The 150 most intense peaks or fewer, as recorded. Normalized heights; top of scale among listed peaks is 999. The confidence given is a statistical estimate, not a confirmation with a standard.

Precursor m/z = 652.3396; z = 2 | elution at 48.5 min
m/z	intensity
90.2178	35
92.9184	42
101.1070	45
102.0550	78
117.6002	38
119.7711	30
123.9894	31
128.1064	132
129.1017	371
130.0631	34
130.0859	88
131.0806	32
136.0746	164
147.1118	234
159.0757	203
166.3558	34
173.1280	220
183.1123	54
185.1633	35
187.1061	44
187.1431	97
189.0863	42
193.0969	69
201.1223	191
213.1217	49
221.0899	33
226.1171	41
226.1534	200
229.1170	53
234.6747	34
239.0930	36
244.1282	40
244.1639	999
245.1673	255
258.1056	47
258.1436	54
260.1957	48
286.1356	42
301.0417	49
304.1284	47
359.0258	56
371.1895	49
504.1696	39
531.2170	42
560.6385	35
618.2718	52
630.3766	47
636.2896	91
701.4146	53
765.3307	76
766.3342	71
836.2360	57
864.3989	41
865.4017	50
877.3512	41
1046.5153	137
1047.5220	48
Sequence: TGVSEEALQEIK
Estimated confidence: 99%
Precursor error: -1.6 ppm
Intensity explained: 23%
Backbone bonds with an ion: 6 of 11
From protein: RNA polymerase sigma factor SigA (rpoD, A0A0K2G9K6)
Order not shown by the fragments: T1-G2, S4-E6, L8-E10
Ions assigned: 147.1118 [y1 +K], 260.1957 [y2 +I], 630.3766 [y5 +LQE], 701.4146 [y6 +A], 159.0757 [b2 +TG], 258.1436 [b3 +V], 129.1017 [y1-18], 130.0859 [y1-17], 131.0806 [a2], 101.1070 [Imm-K], 102.0550 [Imm-E]

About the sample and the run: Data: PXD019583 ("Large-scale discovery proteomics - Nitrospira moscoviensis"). The material is from Nitrospira moscoviensis. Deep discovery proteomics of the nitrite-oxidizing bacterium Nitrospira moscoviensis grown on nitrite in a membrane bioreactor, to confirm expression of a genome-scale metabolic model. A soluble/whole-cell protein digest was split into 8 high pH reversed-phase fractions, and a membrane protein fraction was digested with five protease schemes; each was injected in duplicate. Sample details: run type: fraction series; strain: M-1; genome: NZ_CP011801.1; material: cells; medium: NOB mineral salts medium with nitrite; setting: membrane bioreactor, steady state; extract: soluble protein fraction, high pH reversed-phase fractionated; fraction: high pH fraction 2. Digestion of the proteins employed trypsin. The spectra were recorded on Q Exactive.